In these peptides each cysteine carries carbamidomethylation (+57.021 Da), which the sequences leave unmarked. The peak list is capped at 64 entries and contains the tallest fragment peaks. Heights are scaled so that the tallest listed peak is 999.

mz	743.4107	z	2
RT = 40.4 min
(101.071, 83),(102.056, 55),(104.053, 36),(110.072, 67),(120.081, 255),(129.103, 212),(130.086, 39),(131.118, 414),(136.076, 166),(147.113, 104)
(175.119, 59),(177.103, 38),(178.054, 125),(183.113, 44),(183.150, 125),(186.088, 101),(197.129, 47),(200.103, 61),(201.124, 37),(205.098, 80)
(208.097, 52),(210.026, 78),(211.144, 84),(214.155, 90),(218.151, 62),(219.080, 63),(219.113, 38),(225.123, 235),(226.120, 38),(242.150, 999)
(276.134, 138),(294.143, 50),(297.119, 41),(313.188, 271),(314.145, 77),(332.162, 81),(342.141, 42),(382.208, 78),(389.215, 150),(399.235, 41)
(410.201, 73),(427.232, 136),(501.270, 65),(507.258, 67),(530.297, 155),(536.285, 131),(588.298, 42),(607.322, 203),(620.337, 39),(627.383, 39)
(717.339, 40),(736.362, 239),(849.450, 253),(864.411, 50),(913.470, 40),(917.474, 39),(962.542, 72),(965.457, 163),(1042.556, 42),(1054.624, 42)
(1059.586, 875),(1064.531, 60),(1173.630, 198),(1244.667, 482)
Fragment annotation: 147.113: y1, 218.151: y2, 389.215: y4, 536.285: y5, 607.322: y6, 736.362: y7, 849.450: y8, 962.542: y9, 1059.586: y10, 530.297: y10^2+, 1173.630: y11, 1244.667: y12, 242.150: b2, 313.188: b3, 427.232: b4, 129.103: y1-18, 130.086: y1-17, 201.124: y2-17, 1042.556: y10-17, 225.123: b2-17, 410.201: b4-17, 507.258: b5-17, 620.337: b6-17, 214.155: a2, 399.235: a4, 177.103: internal FG-28, 183.150: internal PL-28, 186.088: internal AN, 200.103: internal QA, 205.098: internal FG, 211.144: internal PL, 219.113: internal AF, 276.134: internal AFG, 314.145: internal QAN, 101.071: immonium Q, 102.056: immonium E, 120.081: immonium F
Peptide: IQANPLLEAFGNAK
ID confidence: 50%
Also possible: LQANPILEAFGNAK - 50%
Neutral mass: 1484.807 Da

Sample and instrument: The biological source of the sample is Homo sapiens. The study maps the p130Cas interactome in human umbilical vein endothelial cells and how it changes over time after VEGF stimulation. Cells overexpressing wild-type p130Cas or a non-phosphorylatable 15F mutant were stimulated with VEGF for 0, 10, 30 or 60 min, and p130Cas immunoprecipitates were analysed by label-free LC-MS/MS. Isotype-matched IgG control immunoprecipitates served as background controls, with three biological replicates each in technical duplicate. Sample details: strain: HUVEC; material: endothelial cell lysate immunoprecipitate; treatment: VEGF; time: 60 min; method: nanoLC-MS/MS Q Exactive, label-free DDA. The fragmentation method was HCD.